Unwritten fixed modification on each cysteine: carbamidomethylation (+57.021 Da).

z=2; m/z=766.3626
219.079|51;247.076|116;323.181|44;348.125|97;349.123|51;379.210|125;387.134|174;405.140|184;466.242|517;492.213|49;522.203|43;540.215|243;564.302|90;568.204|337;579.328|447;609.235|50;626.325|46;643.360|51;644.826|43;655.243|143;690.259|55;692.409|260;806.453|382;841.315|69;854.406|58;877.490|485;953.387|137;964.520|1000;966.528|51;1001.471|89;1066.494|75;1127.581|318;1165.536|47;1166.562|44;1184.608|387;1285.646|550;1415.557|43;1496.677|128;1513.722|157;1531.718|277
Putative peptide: N(deam)MTGYSANLISGFR - 0.95
Explained intensity: 85%
Protein: SusC-like TonB-dependent receptor (Fjoh_0403, A5FMY7)
Residues: 430-443
Taxon: Flavobacterium johnsoniae
Peak identities: {"a2": 219.079, "b2": 247.076, "b3": 348.125, "y3": 379.210, "b4-H2O": 387.134, "b4": 405.140, "y4": 466.242, "a5": 540.215, "y10^2": 564.302, "b5": 568.204, "y5": 579.328, "b6": 655.243, "y6": 692.409, "y7": 806.453, "y8": 877.490, "b9": 953.387, "y9": 964.520, "b10": 1066.494, "y10": 1127.581, "y11": 1184.608, "y12": 1285.646, "precursor": 1531.718}

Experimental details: The material is from Flavobacterium johnsoniae. Cleaved with trypsin. Instrument of acquisition: timsTOF Pro.